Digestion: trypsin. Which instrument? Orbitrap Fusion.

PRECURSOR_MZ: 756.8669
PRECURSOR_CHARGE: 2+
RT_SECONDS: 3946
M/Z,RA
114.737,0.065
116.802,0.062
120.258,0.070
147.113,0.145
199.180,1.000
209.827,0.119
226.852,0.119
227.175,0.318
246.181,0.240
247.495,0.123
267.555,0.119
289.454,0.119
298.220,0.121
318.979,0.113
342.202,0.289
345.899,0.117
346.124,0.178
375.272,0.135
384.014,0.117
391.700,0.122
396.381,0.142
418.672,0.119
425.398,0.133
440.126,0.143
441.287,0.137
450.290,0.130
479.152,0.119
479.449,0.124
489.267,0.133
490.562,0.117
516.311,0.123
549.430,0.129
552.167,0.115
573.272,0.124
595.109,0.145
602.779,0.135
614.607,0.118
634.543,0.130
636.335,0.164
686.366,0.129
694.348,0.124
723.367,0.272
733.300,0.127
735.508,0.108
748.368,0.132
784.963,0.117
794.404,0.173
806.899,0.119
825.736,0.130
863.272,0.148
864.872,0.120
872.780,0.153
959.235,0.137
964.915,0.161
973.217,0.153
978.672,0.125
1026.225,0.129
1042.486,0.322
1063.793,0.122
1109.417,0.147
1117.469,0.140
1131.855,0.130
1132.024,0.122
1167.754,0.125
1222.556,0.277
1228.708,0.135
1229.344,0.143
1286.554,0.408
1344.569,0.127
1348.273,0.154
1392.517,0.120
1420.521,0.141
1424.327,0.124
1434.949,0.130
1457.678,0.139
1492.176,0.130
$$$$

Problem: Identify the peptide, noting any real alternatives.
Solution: LIDETM[Oxidation]ASFQDVK
Match confidence: 99%

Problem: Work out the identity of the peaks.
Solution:
  147.113 y1+
  246.181 y2+
  489.267 y4+
  636.335 y5+
  723.367 y6+
  794.404 y7+
  1042.486 y9+
  1286.554 y11+
  227.175 b2+
  342.202 b3+
  1222.556 y11-CH4SO+
  199.180 a2+
  346.124 internal DET